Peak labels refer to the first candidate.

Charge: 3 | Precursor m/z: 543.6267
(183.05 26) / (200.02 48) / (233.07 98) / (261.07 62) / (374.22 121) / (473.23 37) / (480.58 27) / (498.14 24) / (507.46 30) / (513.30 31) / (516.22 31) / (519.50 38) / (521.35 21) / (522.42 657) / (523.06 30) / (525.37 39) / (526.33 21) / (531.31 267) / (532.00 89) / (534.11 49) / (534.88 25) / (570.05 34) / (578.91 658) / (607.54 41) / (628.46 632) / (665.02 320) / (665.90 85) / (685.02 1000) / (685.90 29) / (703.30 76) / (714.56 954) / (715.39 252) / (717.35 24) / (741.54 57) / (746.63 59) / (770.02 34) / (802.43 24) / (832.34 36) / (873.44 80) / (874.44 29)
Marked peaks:
233.07 → a2
261.07 → b2
374.22 → b3
473.23 → b4
513.30 → y4-H2O
531.31 → y4
578.91 → y10^2
628.46 → y11^2
685.02 → y12^2
717.35 → y6
741.54 → y13^2
832.34 → y7
Peptide matches:
* M[Oxidation]IIVPVKDGENIER, confident
PTMs: oxidation on M1 | Precursor error: -1.3 ppm | Share of listed intensity explained: 49% | Cleavages seen: 7 of 13 | Order taken from the database: P5-K7, G9-E10, N11-R14

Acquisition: Enzyme used for proteolysis: trypsin. The measurements used LTQ Orbitrap Velos as the mass spectrometer and CID for fragmentation. MS2 resolution: low (0.5 m/z tolerance).